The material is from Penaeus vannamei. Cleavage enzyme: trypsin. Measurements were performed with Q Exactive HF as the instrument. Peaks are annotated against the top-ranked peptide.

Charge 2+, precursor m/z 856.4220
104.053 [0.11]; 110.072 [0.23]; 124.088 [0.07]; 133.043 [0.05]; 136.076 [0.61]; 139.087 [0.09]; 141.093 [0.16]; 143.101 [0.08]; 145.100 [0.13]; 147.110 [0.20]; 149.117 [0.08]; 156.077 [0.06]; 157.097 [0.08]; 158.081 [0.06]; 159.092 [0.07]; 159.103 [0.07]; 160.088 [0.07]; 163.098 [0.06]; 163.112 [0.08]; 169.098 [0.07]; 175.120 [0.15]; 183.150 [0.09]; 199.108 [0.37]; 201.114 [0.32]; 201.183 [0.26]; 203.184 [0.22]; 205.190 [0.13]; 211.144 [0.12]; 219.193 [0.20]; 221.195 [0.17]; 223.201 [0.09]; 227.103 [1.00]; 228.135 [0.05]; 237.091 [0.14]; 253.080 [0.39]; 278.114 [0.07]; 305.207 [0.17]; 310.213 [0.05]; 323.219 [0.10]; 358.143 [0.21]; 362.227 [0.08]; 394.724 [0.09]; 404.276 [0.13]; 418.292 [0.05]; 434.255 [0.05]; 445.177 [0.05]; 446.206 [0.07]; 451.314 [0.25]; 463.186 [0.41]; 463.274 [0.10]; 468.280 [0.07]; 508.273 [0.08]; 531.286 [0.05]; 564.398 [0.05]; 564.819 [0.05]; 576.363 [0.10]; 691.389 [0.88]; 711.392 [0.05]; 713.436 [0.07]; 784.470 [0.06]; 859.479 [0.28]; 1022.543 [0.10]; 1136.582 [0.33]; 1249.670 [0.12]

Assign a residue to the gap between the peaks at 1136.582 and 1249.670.
It works out to 113.088, which fits leucine or isoleucine (L/I) (residue mass 113.084).

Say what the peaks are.
237.091 y2
463.186 y4
362.227 b1
463.274 b2
576.363 b3
691.389 b4
859.479 b6
1022.543 b7
1136.582 b8
1249.670 b9
445.177 y4-H2O
358.143 int. PEM
104.053 immonium M
136.076 immonium Y

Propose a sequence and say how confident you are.
[iTRAQ8plex]-GTIDPAYNIPEMS
Probability correct: 99%

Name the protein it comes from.
Chitinase (C7M84_014266, A0A3R7LZP9), residues 162 to 174 (shared; other genes: 3).